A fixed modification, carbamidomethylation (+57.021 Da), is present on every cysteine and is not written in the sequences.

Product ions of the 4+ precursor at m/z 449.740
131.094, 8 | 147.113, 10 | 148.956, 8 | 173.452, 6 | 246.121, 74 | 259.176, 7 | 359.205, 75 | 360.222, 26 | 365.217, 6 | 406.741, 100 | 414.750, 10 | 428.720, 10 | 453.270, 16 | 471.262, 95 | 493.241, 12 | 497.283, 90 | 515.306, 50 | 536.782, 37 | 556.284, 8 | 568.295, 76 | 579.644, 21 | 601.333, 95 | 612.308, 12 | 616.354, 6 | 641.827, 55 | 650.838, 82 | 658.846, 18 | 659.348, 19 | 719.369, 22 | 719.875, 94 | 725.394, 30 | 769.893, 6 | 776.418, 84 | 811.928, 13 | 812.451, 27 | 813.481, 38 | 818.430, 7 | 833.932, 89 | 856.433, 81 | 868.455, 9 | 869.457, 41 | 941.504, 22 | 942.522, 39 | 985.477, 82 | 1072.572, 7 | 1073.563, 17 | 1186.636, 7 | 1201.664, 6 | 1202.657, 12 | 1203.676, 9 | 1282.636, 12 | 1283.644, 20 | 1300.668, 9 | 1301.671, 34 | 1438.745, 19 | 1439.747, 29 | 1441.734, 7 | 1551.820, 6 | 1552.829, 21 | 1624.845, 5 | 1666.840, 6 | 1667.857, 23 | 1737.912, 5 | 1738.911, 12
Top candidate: LQTHDIMEVPTRLDK
Certainty: 0.99
Alternative assignments: none
Mods: none
Elemental formula: C77H130N22O25S
Explained intensity: 73%
Backbone bonds with an ion: 12 of 14
Source protein: WASH complex subunit 5 (Washc5, Q8C2E7)
Position in protein: 644-658
Taxon: Mus musculus
Neutral mass: 1794.931 Da
Peak assignments: y1 at 147.11 | y10 at 1201.66 | z1 at 131.09 | z2 at 246.12 | z3 at 359.21 | z4 at 515.31 | z5 at 616.35 | z7²⁺ at 406.74 | z8²⁺ at 471.26 | z9²⁺ at 536.78 | z11 at 1300.67 | z11²⁺ at 650.84 | z12²⁺ at 719.37 | z13²⁺ at 769.89 | c2 at 259.18 | c3 at 360.22 | c4 at 497.28 | c5 at 612.31 | c6 at 725.39 | c7 at 856.43 | c7²⁺ at 428.72 | c8 at 985.48 | c8²⁺ at 493.24 | c11 at 1282.64 | c11²⁺ at 641.83 | c12 at 1438.75 | c12²⁺ at 719.88 | c13 at 1551.82 | c13²⁺ at 776.42 | c14²⁺ at 833.93 | z7+H at 813.48 | z8+H at 942.52 | z9+H at 1073.56 | z11+H at 1301.67 | c12+i at 1439.75

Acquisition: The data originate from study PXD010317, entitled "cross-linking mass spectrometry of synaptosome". The sample under study is from Mus musculus. Synaptosomes/microsomes isolated by sucrose-gradient centrifugation, cross-linked with 1 mM DSSO, reduced, alkylated, Lys-C/trypsin digested, SCX fractionated; C18 reversed-phase LC on Orbitrap with CID-MS2-MS3-ETD-MS2 acquisition. Sample details: run type: fraction series; strain: C57BL/6; material: hippocampus; extract: synaptosome fraction; treatment: DSSO cross-linking; fraction: SCX fraction 18. Enzyme: trypsin. Fragmentation by ETD; spectra measured on LTQ Orbitrap Elite.